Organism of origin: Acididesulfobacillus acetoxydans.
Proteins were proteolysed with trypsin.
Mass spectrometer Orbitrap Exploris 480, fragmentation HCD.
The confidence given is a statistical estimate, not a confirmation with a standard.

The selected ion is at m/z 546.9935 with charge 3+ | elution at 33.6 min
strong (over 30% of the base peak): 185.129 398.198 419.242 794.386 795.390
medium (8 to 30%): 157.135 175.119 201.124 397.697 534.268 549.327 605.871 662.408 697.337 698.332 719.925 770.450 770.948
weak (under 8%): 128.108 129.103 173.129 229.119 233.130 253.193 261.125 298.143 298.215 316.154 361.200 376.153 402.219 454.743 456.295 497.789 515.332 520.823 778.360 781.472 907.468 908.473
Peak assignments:
y1 175.119
y8(2+) 456.295
y10(2+) 549.327
y11(2+) 605.871
y12(2+) 662.408
y13(2+) 719.925
y14(2+) 770.450
b2 201.124
b3 316.154
y7-17 781.472
b3-18 298.143
a2 173.129
y14(2+)+i 770.948
Candidate: VTDILGEISGLPLRR
Probability: 99%
Modified residues: none | Theoretical neutral mass: 1637.9465 Da | Error: +7.4 ppm | Backbone bonds with an ion: 7 of 14 | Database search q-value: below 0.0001 | Protein: Aspartate ammonia-lyase (DEACI_0064, A0A8S0WDQ2) | Species: Acididesulfobacillus acetoxydans | Observed mass: 1637.959 Da
Probable co-eluting peptide: ALIPYDPFR [z=2] - b2 185.129, b3 298.215, y3 419.242, y4 534.268, y5 697.337, y6 794.386, y7 907.468